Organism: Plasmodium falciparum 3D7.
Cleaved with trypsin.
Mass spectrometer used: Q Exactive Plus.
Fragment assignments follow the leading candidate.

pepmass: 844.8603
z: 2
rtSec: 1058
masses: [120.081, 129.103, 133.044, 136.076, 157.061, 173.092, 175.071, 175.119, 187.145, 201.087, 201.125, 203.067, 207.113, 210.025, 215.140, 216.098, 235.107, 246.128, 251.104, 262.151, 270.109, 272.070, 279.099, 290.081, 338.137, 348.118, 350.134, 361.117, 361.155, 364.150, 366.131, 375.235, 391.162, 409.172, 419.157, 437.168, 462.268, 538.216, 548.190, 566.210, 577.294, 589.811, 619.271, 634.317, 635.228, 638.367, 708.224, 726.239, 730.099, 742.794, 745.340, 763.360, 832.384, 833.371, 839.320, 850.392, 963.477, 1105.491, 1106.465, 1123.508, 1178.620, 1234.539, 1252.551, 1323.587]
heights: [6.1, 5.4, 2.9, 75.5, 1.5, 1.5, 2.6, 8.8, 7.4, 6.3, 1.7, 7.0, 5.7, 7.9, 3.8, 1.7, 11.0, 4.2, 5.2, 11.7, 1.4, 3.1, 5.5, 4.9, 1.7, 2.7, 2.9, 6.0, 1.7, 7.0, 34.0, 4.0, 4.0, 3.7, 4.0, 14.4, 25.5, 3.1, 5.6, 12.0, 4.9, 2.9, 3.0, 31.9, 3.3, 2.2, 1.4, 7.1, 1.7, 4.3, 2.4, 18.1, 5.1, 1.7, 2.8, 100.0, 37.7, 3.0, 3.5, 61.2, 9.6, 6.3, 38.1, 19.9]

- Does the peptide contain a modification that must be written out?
  Yes, this peptide has carbamidomethylation on C6.

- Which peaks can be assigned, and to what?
  175.119  y1+
262.151  y2+
375.235  y3+
462.268  y4+
577.294  y5+
634.317  y6+
763.360  y7+
850.392  y8+
963.477  y9+
1123.508  y10+
1252.551  y11+
1323.587  y12+
203.067  b2+
366.131  b3+
437.168  b4+
566.210  b5+
726.239  b6+
839.320  b7+
832.384  y8-H2O+
833.371  y8-NH3+
1105.491  y10-H2O+
1234.539  y11-H2O+
348.118  b3-H2O+
419.157  b4-H2O+
708.224  b6-H2O+
175.071  a2+
338.137  a3+
409.172  a4+
538.216  a5+
173.092  internal AE-CO
201.087  internal AE
201.125  internal IS
207.113  internal YA-CO
235.107  internal YA
251.104  internal DY-CO
272.070  internal EC[Carbamidomethyl]-H2O
279.099  internal DY
290.081  internal EC[Carbamidomethyl]
350.134  internal DYA
361.117  internal AEC[Carbamidomethyl]
361.155  internal C[Carbamidomethyl]IS
364.150  internal YAE
133.044  imm(C(cam))
136.076  imm(Y)

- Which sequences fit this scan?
  SDYAEC[Carbamidomethyl]ISEGDSISR (confidence 0.99)

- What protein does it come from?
  LCCL/lectin adhesive-like protein 1 (PF3D7_1407000, Q8IM24), residues 35 to 49.